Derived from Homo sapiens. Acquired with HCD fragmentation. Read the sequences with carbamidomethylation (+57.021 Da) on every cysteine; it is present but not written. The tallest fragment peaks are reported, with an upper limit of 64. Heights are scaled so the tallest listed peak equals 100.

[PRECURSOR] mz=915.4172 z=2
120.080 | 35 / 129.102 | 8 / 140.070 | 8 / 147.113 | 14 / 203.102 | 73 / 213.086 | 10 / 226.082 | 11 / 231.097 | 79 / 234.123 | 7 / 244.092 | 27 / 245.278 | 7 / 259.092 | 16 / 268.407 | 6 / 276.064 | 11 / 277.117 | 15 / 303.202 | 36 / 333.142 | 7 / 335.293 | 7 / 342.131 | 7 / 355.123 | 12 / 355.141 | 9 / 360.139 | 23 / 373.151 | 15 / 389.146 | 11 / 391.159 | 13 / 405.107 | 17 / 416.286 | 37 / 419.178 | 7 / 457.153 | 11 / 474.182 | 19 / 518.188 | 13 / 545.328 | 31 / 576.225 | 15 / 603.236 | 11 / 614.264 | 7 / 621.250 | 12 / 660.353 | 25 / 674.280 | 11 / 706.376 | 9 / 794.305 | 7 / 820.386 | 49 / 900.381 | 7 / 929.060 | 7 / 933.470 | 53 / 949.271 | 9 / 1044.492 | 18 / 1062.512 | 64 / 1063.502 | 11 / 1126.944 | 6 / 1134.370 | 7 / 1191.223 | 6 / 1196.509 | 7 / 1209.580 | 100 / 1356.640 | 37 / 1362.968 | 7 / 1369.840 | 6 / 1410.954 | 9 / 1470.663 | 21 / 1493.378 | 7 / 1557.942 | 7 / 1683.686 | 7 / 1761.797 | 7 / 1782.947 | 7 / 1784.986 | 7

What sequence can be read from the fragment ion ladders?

For precursor m/z 915.4172 and charge 2+: neutral mass 1828.820 Da.

The y series goes from the C-terminus, and its starting value is water plus a proton (19.018):
y1 147.113: +128.095 = K
y? 303.202: +156.089 = a gap (could be R, or G + V, in either order)
y? 416.286: +113.084 = L/I
y? 545.328: +129.042 = E
y? 660.353: +115.025 = D
y? 820.386: +160.033 = C(+57.02)
y? 933.470: +113.084 = L/I
y? 1062.512: +129.042 = E
y? 1209.580: +147.068 = F
y? 1356.640: +147.060 = F
Taking the last y ion from MH+ leaves 473.19 = a gap of unknown composition

For the b series, read from the N-terminus and start from a proton (1.007):
b2 231.097: +230.090 = a gap (could be E + T, or M + V, in either order)
b3 360.139: +129.042 = E
b4 474.182: +114.043 = N
b5 621.250: +147.068 = F

Partial sequence: [230.090 Da]ENFFELCDEL[156.089 Da]K. Each L may be isoleucine.

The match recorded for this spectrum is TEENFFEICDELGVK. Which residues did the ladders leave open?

The gap of 230.090 is TE, calculated 230.090.
The gap of 156.089 is GV, calculated 156.090.
Peptide mass: 1828.819 Da (calculated).

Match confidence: 0.99
Marked peaks:
- imm F, 120.080
- y1-H2O, 129.102
- y1, 147.113
- a2, 203.102
- b2-H2O, 213.086
- internal-EN-H2O, 226.082
- b2, 231.097
- internal-EN, 244.092
- internal-EE, 259.092
- internal-CD, 276.064
- internal-FE, 277.117
- y3, 303.202
- b3-H2O, 342.131
- b3, 360.139
- internal-ENF-H2O, 373.151
- internal-ICD, 389.146
- internal-ENF, 391.159
- internal-CDE, 405.107
- y4, 416.286
- b4-NH3, 457.153
- b4, 474.182
- internal-EICD, 518.188
- y5, 545.328
- b5-H2O, 603.236
- b5, 621.250
- y6, 660.353
- y7, 820.386
- y8, 933.470
- y9-H2O, 1044.492
- y9, 1062.512
- y10, 1209.580
- y11, 1356.640